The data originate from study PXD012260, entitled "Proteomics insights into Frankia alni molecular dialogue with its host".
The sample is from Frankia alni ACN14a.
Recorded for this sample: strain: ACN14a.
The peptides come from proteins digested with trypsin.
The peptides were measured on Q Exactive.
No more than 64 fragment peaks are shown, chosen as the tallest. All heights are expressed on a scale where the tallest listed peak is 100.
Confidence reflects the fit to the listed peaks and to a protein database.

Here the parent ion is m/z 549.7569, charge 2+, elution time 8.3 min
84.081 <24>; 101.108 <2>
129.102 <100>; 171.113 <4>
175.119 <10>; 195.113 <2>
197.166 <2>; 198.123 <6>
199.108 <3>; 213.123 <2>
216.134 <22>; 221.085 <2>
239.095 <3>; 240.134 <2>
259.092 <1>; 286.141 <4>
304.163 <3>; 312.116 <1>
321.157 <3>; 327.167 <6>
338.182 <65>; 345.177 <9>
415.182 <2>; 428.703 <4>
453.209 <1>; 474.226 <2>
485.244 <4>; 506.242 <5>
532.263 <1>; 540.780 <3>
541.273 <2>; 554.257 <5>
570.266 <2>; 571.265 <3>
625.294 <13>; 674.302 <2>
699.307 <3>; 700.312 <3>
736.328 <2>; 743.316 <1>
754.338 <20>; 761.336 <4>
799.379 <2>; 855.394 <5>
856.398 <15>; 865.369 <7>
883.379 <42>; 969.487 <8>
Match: SKEEATDYR
Conf.: very strong, 99%
Theoretical neutral mass: 1097.4989 Da
Explained intensity: 58%
Bond coverage: 8 of 8
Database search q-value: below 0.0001
Protein match: Aspartyl/glutamyl-tRNA(Asn/Gln) amidotransferase subunit B (gatB, Q0RDI4)
Residues: 291-299
Observed mass: 1097.499 Da
Order taken from the database: none
Matched peaks:
m/z 338.182: y2
m/z 883.379: y7
m/z 84.081: immonium K-NH3
m/z 216.134: b2
m/z 754.338: y6
m/z 625.294: y5
m/z 175.119: y1
m/z 345.177: b3
m/z 865.369: y7-H2O
m/z 198.123: b2-H2O
m/z 327.167: b3-H2O
m/z 554.257: y4
m/z 506.242: y8^2+
m/z 761.336: b7
m/z 199.108: b2-NH3
m/z 321.157: y2-NH3
m/z 101.108: immonium K
m/z 736.328: y6-H2O
m/z 743.316: b7-H2O
m/z 259.092: internal EE
m/z 453.209: y3